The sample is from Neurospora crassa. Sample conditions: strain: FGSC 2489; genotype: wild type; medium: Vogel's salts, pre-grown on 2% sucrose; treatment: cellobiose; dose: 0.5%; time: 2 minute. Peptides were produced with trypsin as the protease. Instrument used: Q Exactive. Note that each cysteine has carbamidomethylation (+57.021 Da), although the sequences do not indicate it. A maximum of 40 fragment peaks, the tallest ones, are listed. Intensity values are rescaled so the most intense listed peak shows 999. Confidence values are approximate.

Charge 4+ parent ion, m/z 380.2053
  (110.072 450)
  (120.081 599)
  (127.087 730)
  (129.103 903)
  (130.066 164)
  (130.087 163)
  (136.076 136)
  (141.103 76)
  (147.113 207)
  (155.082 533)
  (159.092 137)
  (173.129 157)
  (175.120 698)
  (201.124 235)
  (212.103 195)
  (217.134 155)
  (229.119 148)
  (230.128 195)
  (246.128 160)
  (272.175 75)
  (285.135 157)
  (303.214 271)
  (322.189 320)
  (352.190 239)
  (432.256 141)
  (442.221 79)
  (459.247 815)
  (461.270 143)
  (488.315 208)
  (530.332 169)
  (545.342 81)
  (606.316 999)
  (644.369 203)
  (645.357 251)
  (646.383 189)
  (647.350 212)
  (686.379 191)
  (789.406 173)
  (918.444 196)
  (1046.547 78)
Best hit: LPNFKEDELEKR [almost certain]
Monoisotopic mass: 1516.7886 Da
Share of listed intensity explained: 20%
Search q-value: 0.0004
Observed mass: 1516.792 Da
Order taken from the database: L1-F4, D7-E8
Annotation: y1 175.120, Imm-F 120.081, y2 303.214, y7 918.444, y6 789.406, y3 432.256, y4 545.342, y8 1046.547